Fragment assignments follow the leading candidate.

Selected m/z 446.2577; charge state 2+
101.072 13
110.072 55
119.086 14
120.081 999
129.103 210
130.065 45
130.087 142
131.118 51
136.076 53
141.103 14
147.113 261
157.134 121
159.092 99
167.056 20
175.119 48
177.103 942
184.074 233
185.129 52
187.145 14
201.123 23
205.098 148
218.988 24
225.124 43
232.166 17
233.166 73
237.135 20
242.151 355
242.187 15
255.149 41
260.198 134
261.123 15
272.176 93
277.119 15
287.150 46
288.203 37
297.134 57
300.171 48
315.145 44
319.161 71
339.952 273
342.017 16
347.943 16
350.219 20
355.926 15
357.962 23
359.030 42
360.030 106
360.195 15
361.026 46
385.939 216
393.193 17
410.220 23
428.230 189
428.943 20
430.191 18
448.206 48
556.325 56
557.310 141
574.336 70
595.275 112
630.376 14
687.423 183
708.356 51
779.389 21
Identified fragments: 147.113 = y(1) +K, 260.198 = y(2) +L, 574.336 = y(4) +QW, 687.423 = y(5) +L, 205.098 = b(2) +GF, 129.103 = y(1)-H2O, 130.087 = y(1)-NH3, 242.187 = y(2)-H2O, 556.325 = y(4)-H2O, 557.310 = y(4)-NH3, 300.171 = b(3)-H2O, 428.230 = b(4)-H2O, 177.103 = a(2), 242.151 = int(LQ), 287.150 = int(QW-CO), 315.145 = int(QW), 101.072 = imm Q, 120.081 = imm F, 159.092 = imm W
Proposed peptide: GFLQWLK
Conf.: 85%
Chemical formula: C45H66N10O9 | Mass error: -0.6 ppm | Matched intensity: 63% | Cleavages seen: 4 of 6 | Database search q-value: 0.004 | Residues whose order the peaks leave open: G1-F2, Q4-W5

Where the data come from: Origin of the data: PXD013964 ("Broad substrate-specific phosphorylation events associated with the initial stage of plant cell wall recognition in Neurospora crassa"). The sample was taken from Neurospora crassa. Recorded for this sample: strain: FGSC 2489; genotype: wild type; medium: Vogel's salts, pre-grown on 2% sucrose; treatment: cellobiose; dose: 0.5%; time: 2 minute. Digestion enzyme: trypsin. Spectra from Q Exactive.